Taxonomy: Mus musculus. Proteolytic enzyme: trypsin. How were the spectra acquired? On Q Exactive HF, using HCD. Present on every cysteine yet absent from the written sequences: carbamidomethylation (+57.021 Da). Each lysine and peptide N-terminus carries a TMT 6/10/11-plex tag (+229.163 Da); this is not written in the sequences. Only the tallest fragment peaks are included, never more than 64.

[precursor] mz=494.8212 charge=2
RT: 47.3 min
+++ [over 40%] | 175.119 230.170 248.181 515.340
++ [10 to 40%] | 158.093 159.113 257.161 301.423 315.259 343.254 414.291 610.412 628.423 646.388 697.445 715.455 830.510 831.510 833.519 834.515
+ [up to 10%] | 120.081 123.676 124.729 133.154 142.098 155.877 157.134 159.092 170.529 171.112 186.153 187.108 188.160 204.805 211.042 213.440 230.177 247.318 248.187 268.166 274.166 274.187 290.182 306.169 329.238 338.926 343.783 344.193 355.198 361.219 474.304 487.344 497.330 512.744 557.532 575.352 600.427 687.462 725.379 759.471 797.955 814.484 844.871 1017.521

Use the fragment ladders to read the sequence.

The precursor's neutral mass is 987.628 Da, given m/z 494.8212 and charge 2+.

Starting from water plus a proton (19.018), the y series reads from the C-terminus:
y1 175.119: +156.101 = R
y2 274.187: +99.068 = V
y3 361.219: +87.032 = S
y4 474.304: +113.085 = L/I
y5 575.352: +101.048 = T
y6 646.388: +71.036 = A
End of the y ladder to MH+: 342.25 = L/I with the terminal +229.16

We read the b series from the N-terminus, starting from a proton (1.007):
b1 343.254: +342.247 = L/I with the terminal +229.16
b2 414.291: +71.037 = A
b3 515.340: +101.049 = T
b4 628.423: +113.083 = L/I
b5 715.455: +87.032 = S
Last b ion to MH+ minus water: 255.17 = a mass that would fit R + V

Matched to LATLSVR, 987.628 Da calc. The mass differences alone cannot distinguish L from I.

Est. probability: 0.99
Ions assigned: 175.119 = y1, 274.187 = y2, 361.219 = y3, 474.304 = y4, 575.352 = y5, 646.388 = y6, 343.254 = b1, 414.291 = b2, 515.340 = b3, 628.423 = b4, 715.455 = b5, 158.093 = y1-17, 257.161 = y2-17, 344.193 = y3-17, 497.330 = b3-18, 610.412 = b4-18, 697.445 = b5-18, 315.259 = a1, 487.344 = a3, 600.427 = a4, 687.462 = a5, 159.113 = int. SV-28, 187.108 = int. SV, 230.170 = intact tag